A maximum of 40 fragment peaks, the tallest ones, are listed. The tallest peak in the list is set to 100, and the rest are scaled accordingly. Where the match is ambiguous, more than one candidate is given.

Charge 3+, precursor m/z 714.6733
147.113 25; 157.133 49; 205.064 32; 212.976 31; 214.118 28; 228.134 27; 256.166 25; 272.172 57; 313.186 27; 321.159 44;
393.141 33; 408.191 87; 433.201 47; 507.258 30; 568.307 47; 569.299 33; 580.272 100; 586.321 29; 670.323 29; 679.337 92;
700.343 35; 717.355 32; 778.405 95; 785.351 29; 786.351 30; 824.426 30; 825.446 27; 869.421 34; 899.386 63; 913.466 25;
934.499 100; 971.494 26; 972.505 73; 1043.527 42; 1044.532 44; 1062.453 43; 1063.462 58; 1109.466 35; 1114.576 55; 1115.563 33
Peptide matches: {"GM(ox)SLNLEPDNVGVVVFGNDK + a sodium ion in place of a proton (+21.982 Da) (site open)": "tentative, 40%", "other": "tentative, 60%"}
Precursor neutral mass: 2140.998 Da
Ion assignments: 147.113 = y1 | 205.064 = b2 | 256.166 = internal VGV | 433.201 = y4 | 568.307 = b6-CH4SO | 580.272 = y5 | 679.337 = y6 | 778.405 = y7 | 869.421 = y16 2+ | 934.499 = y9 | 1109.466 = b10

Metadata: Biological source: Bos taurus. Sample conditions: strain: German Holstein; material: kidney cortex and medulla; medium: total mixed ration, 15% crude protein. Digestion was done with trypsin. Measurements were performed with Q Exactive HF as the instrument.